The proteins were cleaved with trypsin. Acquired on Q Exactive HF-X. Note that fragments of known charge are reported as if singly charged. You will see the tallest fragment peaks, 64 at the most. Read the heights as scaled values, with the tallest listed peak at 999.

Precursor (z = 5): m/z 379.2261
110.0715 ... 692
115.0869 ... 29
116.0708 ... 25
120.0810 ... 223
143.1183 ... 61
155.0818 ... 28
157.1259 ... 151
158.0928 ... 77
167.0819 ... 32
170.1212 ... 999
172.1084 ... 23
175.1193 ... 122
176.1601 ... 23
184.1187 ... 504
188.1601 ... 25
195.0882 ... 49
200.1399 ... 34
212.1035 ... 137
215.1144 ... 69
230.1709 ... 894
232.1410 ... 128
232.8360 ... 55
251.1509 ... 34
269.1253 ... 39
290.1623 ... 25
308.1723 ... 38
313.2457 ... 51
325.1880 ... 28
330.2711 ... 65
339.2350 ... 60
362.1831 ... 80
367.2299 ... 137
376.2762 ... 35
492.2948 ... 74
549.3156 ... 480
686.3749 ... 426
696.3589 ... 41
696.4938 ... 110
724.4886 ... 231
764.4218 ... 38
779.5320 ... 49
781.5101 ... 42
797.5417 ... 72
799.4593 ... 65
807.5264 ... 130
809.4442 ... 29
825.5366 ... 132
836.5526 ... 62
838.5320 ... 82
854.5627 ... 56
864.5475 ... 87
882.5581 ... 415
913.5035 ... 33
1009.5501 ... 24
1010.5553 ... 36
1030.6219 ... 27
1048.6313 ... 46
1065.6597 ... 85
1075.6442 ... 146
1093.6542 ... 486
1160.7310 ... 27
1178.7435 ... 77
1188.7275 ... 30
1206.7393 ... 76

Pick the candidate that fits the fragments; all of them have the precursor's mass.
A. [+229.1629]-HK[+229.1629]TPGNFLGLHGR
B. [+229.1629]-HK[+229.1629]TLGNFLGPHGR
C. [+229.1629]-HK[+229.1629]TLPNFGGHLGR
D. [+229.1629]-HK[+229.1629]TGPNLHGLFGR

[+229.1629]-HK[+229.1629]TGPNLHGLFGR, labeled D.

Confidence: firm
Fragment assignments: 175.1193 = y_1, 232.1410 = y_2, 492.2948 = y_4, 549.3156 = y_5, 686.3749 = y_6, 799.4593 = y_7, 913.5035 = y_8, 1010.5553 = y_9, 367.2299 = b_1, 184.1187 = b_1²⁺, 724.4886 = b_2, 825.5366 = b_3, 882.5581 = b_4, 1093.6542 = b_6, 1206.7393 = b_7, 158.0928 = y_1-NH3, 215.1144 = y_2-NH3, 362.1831 = y_3-NH3, 807.5264 = b_3-H2O, 864.5475 = b_4-H2O, 1075.6442 = b_6-H2O, 1188.7275 = b_7-H2O, 339.2350 = a_1, 696.4938 = a_2, 797.5417 = a_3, 854.5627 = a_4, 1065.6597 = a_6, 1178.7435 = a_7, 155.0818 = internal-GP, 195.0882 = internal-HG, 212.1035 = internal-PN, 251.1509 = internal-LH, 269.1253 = internal-GPN, 308.1723 = internal-LHG, 325.1880 = internal-PNL, 110.0715 = imm(H), 120.0810 = imm(F), 230.1709 = whole tag